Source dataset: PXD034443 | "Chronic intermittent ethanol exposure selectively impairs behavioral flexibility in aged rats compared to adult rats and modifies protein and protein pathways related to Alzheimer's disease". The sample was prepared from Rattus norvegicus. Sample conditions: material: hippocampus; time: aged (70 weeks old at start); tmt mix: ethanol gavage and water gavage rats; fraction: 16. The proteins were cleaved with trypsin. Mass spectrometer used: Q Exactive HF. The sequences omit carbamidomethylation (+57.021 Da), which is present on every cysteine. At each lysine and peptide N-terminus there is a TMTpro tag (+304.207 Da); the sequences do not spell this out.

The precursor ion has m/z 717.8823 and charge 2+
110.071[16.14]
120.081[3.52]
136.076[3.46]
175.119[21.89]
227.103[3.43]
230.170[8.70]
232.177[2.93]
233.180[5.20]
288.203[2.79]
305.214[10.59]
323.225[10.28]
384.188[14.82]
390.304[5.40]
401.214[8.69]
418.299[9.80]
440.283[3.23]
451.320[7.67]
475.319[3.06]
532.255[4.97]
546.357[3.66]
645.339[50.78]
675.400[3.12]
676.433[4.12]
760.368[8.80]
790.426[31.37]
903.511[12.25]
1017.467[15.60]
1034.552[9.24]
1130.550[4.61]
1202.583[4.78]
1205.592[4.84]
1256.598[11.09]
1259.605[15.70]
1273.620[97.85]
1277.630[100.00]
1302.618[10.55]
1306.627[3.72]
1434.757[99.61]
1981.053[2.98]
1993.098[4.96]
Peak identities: y1 +R at 175.119, y3 +PE at 401.214, y4 +M at 532.255, y5 +I at 645.339, y6 +D at 760.368, y9 +GAE at 1017.467, b1 +L at 418.299, b2 +G at 475.319, b3 +A at 546.357, b4 +E at 675.400, b5 +D at 790.426, b6 +I at 903.511, b7 +M at 1034.552, y3-NH3 at 384.188, a1 at 390.304, p at 1434.757, intact tag at 305.214
Hits:
* LGAEDIMPER - secure
Molecular formula: C55[13C]7H104N14[15N]2O20S
Theoretical neutral mass: 1433.7509 Da
Precursor error: -0.6 ppm
Intensity explained: 49%
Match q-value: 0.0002
Taxon: Rattus norvegicus